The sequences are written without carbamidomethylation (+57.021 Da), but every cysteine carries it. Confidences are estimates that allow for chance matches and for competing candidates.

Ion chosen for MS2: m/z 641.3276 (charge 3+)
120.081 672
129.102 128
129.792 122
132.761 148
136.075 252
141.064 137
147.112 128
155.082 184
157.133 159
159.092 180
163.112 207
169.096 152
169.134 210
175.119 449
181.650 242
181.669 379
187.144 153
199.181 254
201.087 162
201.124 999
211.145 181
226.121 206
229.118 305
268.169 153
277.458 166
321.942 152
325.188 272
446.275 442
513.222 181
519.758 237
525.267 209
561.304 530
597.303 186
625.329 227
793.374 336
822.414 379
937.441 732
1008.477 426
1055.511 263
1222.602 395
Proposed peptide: DLFGPAVTLADGGFDISAR
Reliability: 90%
Alternatives: none
Modified residues: none
Chemical formula: C86H132N22O28
Intensity explained: 54%
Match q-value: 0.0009
Organism: Mycobacterium tuberculosis
Neutral mass: 1920.961 Da
Annotation: immonium F = 120.081 | int(GP) = 155.082 | int(PA) = 169.096 | y1 = 175.119 | a2 = 201.124 | int(GPA) = 226.121 | b2 = 229.118 | int(GPAV) = 325.188 | y4 = 446.275 | y5 = 561.304 | y8 = 822.414 | y9 = 937.441 | y10 = 1008.477 | y12 = 1222.602

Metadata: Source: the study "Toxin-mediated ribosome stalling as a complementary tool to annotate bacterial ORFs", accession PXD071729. The sample was obtained from Mycobacterium tuberculosis H37Rv. The digesting enzyme was trypsin. Measurements were performed with Orbitrap Eclipse as the instrument.